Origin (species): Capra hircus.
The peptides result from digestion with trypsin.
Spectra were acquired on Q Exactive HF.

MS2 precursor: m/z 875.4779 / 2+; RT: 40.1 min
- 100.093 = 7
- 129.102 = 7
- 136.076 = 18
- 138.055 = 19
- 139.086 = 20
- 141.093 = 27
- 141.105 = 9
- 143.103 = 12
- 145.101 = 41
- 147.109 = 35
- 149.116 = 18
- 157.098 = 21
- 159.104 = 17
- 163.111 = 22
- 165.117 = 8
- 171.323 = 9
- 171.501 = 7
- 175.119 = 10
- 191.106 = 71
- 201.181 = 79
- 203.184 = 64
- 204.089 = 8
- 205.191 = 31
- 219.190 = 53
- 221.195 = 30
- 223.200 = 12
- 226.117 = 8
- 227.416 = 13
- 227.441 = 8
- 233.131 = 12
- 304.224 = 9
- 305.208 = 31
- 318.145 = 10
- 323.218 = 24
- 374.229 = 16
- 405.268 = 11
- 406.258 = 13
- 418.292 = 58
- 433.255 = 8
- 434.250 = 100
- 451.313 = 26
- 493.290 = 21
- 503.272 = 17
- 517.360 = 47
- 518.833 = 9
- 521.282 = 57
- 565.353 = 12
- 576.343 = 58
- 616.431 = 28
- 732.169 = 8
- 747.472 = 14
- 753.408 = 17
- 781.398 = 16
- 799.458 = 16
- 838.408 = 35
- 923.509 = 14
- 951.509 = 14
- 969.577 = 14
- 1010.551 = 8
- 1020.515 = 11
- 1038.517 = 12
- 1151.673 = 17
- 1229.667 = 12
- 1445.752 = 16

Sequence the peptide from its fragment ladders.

Since the precursor at m/z 875.4779 has charge 2+, its neutral mass is 1748.941 Da.

y series, read from the C-terminus, starting from water plus a proton (19.018):
y1 451.313: +432.295 = K(+304.21)
y2 565.353: +114.040 = N
y4 799.458: +234.105 = possibly A + Y, or F + S, or H + P (order not shown)
y6 969.577: +170.119 = possibly A + V, or G + L/I (order not shown)
Remaining mass between the last y ion and MH+: 780.37 = residues left unassigned

We read the b series from the N-terminus, starting from a proton (1.007):
b1 434.250: +433.243 = E with the terminal +304.21
b2 521.282: +87.032 = S
b4 781.398: +260.116 = possibly L/I + M(+15.99), or P + Y (order not shown)
b5 838.408: +57.010 = G
b6 951.509: +113.101 = L/I

That gives [+304.2054]-ES[260.116 Da]GL[234.105 Da]NK[+304.2054]; these steps do not settle the rest. Each L may be isoleucine.

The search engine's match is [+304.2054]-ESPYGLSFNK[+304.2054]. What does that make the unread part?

PY weighs 260.116, for the gap of 260.116.
SF weighs 234.100, for the gap of 234.105.
Its calculated mass is 1748.956 Da, and the precursor gives 1748.941.

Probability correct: 0.99
Peak assignments:
| m/z | ion |
|---|---|
| 136.08 | Imm-Y |
| 305.21 | whole tag |
| 406.26 | a(1) |
| 434.25 | b(1) |
| 451.31 | y(1) |
| 493.29 | a(2) |
| 503.27 | b(2)-H2O |
| 521.28 | b(2) |
| 565.35 | y(2) |
| 781.40 | b(4) |
| 799.46 | y(4) |
| 838.41 | b(5) |
| 923.51 | a(6) |
| 951.51 | b(6) |
| 969.58 | y(6) |
| 1020.52 | b(7)-H2O |
| 1038.52 | b(7) |
| 1229.67 | y(8) |